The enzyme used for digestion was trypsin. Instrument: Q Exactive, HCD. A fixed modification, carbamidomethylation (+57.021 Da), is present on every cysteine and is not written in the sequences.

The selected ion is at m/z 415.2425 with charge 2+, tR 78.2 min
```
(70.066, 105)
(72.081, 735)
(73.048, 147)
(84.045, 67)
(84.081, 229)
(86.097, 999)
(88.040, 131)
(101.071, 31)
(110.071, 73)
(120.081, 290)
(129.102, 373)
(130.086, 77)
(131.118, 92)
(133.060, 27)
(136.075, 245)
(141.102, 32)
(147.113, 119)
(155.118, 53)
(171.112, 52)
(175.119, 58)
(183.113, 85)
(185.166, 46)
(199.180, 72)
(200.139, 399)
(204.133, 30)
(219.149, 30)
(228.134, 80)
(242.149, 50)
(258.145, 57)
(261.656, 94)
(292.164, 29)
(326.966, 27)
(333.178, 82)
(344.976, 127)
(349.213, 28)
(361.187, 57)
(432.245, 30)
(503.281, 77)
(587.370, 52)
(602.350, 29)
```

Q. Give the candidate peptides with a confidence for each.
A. NLVAVADK
Conf.: 99%

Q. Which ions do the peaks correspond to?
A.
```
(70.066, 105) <?>
(72.081, 735) <Imm-V>
(73.048, 147) <?>
(84.045, 67) <?>
(84.081, 229) <Imm-K-NH3>
(86.097, 999) <Imm-L/I>
(88.040, 131) <Imm-D>
(101.071, 31) <?>
(110.071, 73) <?>
(120.081, 290) <?>
(129.102, 373) <y1-H2O>
(130.086, 77) <y1-NH3>
(131.118, 92) <?>
(133.060, 27) <?>
(136.075, 245) <?>
(141.102, 32) <?>
(147.113, 119) <y1>
(155.118, 53) <?>
(171.112, 52) <int. VA>
(175.119, 58) <?>
(183.113, 85) <?>
(185.166, 46) <?>
(199.180, 72) <?>
(200.139, 399) <a2>
(204.133, 30) <?>
(219.149, 30) <?>
(228.134, 80) <b2>
(242.149, 50) <int. AVA>
(258.145, 57) <?>
(261.656, 94) <?>
(292.164, 29) <?>
(326.966, 27) <?>
(333.178, 82) <y3>
(344.976, 127) <?>
(349.213, 28) <y7-H2O++>
(361.187, 57) <?>
(432.245, 30) <y4>
(503.281, 77) <y5>
(587.370, 52) <?>
(602.350, 29) <y6>
```